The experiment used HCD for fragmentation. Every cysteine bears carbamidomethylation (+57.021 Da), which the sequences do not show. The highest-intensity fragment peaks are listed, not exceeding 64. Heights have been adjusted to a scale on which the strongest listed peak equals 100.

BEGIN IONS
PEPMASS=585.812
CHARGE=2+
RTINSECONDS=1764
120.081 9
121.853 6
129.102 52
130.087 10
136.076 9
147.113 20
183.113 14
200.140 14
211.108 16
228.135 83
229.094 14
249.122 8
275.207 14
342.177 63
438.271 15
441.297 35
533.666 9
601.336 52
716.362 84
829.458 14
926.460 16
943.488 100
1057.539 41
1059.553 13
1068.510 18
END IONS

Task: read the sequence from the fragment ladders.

With m/z 585.812 and charge 2+, the precursor has a neutral mass of 1169.609 Da.

y-ion ladder, read starting at the C-terminus, from H2O plus a proton (19.018):
y1 147.113: +128.095 = K
y2 275.207: +128.094 = K
y3 438.271: +163.064 = Y
y4 601.336: +163.065 = Y
y5 716.362: +115.026 = D
y7 943.488: +227.126 = a gap consistent with A + R, or L/I + N, or Q + V
y8 1057.539: +114.051 = N
MH+ minus the last y ion: 113.08 = L/I

b series, N-terminal end first, starting from the mass of a proton (1.007):
b2 228.135: +227.128 = a gap consistent with A + R, or L/I + N, or Q + V
b3 342.177: +114.042 = N

From b 342.177, y 716.362 and the neutral mass: 113.09 = L/I

The matched peptide reads INNIDYYKK and has a calculated mass of 1169.608 Da. Note that the steps do not separate L from I.

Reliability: 0.99
Labelled peaks: 943.488 y7; 716.362 y5; 228.135 b2; 342.177 b3; 601.336 y4; 129.102 y1-H2O; 1057.539 y8; 147.113 y1; 211.108 b2-NH3; 926.460 y7-NH3; 438.271 y3; 200.140 a2; 229.094 internal-NN; 275.207 y2; 130.087 y1-NH3; 136.076 Y immonium